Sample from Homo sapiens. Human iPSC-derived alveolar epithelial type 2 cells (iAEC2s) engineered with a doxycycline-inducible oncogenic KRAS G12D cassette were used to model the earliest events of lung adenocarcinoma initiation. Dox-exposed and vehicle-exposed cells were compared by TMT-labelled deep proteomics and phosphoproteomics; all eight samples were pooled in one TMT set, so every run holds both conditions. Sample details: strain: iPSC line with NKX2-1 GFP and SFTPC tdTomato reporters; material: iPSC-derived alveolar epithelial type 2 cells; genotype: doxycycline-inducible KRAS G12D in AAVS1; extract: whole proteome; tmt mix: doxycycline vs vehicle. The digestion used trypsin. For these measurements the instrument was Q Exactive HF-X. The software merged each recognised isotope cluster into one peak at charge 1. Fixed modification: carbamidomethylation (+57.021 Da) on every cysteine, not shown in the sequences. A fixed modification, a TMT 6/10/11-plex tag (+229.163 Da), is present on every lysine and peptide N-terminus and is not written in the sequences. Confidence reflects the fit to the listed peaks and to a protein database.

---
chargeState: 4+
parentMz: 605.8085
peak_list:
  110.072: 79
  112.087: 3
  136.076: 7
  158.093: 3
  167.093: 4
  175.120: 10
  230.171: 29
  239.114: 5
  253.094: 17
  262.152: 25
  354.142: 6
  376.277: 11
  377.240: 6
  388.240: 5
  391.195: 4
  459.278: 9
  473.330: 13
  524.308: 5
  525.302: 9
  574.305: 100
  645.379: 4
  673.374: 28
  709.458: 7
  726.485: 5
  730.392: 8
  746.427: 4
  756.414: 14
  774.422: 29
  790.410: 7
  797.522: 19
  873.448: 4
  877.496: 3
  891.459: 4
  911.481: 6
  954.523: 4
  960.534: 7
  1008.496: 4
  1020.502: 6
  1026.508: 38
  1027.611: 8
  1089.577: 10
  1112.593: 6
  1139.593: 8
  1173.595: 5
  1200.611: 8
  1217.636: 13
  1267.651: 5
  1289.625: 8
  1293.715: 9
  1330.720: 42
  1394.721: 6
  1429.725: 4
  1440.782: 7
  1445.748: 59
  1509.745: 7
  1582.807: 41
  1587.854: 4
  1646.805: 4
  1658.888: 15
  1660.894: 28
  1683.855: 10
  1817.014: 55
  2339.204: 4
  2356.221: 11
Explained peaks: 175.120 [y1], 262.152 [y2], 391.195 [y3], 877.496 [y5], 1394.721 [y9], 1509.745 [y10], 1646.805 [y11], 388.240 [b2], 459.278 [b3], 574.305 [b4], 673.374 [b5], 774.422 [b6], 911.481 [b7], 1026.508 [b8], 1139.593 [b9], 1267.651 [b10], 158.093 [y1-NH3], 960.534 [y6-CH4SO], 1089.577 [y7-CH4SO], 1217.636 [y8-CH4SO], 1330.720 [y9-CH4SO], 1445.748 [y10-CH4SO], 1582.807 [y11-CH4SO], 1683.855 [y12-CH4SO], 756.414 [b6-H2O], 1008.496 [b8-H2O], 645.379 [a5], 746.427 [a6], 239.114 [internal TH], 253.094 [internal HD], 354.142 [internal THD], 110.072 [immonium H], 112.087 [immonium R-NH3], 230.171 [whole tag]
Call: GTADVTHDLQEM(+15.99)KEESR
Chance of being right: 99%
Modifications: oxidation on M12 | Error: -0.2 ppm | Matched intensity: 69% | Bond coverage: 13 of 16 | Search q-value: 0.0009 | Source protein: Solute carrier family 2, facilitated glucose transporter member 1 (SLC2A1, P11166) | Protein positions: 233-249 | Measured neutral mass: 2419.205 Da | Residues the ladder does not order: G1-T2, E11-M12, K13-E14